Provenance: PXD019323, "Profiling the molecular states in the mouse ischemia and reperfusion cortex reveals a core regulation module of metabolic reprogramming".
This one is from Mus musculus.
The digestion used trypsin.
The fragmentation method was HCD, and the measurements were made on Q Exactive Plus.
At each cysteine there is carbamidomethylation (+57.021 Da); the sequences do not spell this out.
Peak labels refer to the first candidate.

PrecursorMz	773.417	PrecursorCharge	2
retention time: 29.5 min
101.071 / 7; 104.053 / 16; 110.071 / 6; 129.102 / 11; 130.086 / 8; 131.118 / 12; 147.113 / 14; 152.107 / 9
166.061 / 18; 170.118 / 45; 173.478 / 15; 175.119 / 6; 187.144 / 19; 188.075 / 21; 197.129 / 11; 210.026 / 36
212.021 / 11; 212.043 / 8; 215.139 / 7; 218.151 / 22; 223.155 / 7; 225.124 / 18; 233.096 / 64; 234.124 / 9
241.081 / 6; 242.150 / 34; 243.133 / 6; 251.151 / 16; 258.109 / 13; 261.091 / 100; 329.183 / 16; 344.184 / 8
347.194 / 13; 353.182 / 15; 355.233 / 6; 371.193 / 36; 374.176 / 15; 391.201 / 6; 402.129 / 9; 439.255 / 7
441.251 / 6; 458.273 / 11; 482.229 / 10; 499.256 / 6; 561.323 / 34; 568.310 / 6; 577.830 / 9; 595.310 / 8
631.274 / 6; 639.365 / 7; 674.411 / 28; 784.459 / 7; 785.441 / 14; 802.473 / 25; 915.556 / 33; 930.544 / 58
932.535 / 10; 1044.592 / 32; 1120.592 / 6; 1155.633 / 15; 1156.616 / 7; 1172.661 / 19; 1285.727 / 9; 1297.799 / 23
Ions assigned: 101.071 (imm Q), 104.053 (imm M), 129.102 (y1-H2O), 130.086 (y1-NH3), 147.113 (y1), 215.139 (internal EL-CO), 218.151 (y2), 225.124 (internal EL-H2O), 233.096 (a2), 242.150 (internal LQ), 243.133 (internal EL), 258.109 (internal QE), 261.091 (b2), 329.183 (y3-H2O), 344.184 (internal K(+86.04)E), 347.194 (y3), 353.182 (internal ELQ-H2O), 355.233 (internal IQL), 371.193 (internal ELQ), 374.176 (b3), 458.273 (y7 2+), 499.256 (internal QEIQ), 561.323 (y4), 577.830 (y9-H2O 2+), 631.274 (b5), 674.411 (y5), 784.459 (y6-H2O), 785.441 (y6-NH3), 802.473 (y6), 915.556 (y7), 1044.592 (y8), 1155.633 (y9-NH3), 1172.661 (y9), 1285.727 (y10)
Assignment: MELQEIQLK(+86.04)EAK (confidence 0.45); alternatively MEIQEIQLK(+86.04)EAK (confidence 0.45)
I/L variants: identical fragment masses.